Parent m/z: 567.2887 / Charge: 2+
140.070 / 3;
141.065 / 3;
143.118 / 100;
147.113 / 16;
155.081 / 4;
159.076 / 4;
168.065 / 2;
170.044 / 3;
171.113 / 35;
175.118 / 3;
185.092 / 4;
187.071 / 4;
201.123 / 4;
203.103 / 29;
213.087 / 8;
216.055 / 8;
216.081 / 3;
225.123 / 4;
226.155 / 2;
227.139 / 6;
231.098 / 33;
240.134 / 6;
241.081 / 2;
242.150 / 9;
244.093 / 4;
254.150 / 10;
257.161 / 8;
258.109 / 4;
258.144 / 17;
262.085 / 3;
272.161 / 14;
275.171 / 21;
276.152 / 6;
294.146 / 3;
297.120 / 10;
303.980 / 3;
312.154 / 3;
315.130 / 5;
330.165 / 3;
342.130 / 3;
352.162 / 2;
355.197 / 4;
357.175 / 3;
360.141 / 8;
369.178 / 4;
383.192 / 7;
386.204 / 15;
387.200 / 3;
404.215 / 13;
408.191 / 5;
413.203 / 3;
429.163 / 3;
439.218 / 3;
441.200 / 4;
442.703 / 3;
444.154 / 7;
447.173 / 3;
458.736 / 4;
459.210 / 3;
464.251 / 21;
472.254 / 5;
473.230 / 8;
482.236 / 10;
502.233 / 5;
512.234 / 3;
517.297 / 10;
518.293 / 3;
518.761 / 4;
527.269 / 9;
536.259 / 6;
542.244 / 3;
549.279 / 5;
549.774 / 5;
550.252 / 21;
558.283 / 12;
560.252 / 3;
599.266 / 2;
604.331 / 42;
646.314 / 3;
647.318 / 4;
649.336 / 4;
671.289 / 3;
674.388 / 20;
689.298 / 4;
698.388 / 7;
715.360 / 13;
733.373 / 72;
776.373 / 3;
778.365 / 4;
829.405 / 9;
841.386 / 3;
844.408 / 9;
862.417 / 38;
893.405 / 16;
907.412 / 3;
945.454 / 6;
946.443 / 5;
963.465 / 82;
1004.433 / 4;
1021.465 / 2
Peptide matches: {"GITEESLEQK": "secure, 99%"}
Modifications: none
Monoisotopic mass: 1132.5612 Da
Bonds covered: 8 of 9
From protein: Apoptotic chromatin condensation inducer 1 (ACIN1, A0ABI0NNR2)
Observed mass: 1132.563 Da
Interpreted peaks:
143.12,a2
147.11,y1
171.11,b2
201.12,internal SL
203.10,internal TE-CO
213.09,internal TE-H2O
231.10,internal TE
254.15,b3-H2O
257.16,y2-H2O
258.11,internal EQ
258.14,y2-NH3
272.16,b3
275.17,y2
312.15,internal ESL-H2O
330.17,internal ESL
342.13,internal TEE-H2O
360.14,internal TEE
383.19,b4-H2O
386.20,y3-H2O
404.22,y3
447.17,internal TEES
459.21,internal EESL
473.23,y8-H2O(2+)
482.24,y8(2+)
512.23,b5-H2O
517.30,y4
558.28,p-H2O(2+)
599.27,b6-H2O
604.33,y5
715.36,y6-H2O
733.37,y6
844.41,y7-H2O
862.42,y7
945.45,y8-H2O
946.44,y8-NH3
963.47,y8

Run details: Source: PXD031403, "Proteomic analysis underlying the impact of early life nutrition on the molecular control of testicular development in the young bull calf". Sample species: Bos taurus. Experimental condition: material: testes parenchyma. Cleavage enzyme: trypsin. Fragmentation was carried out by HCD, with Q Exactive as the instrument.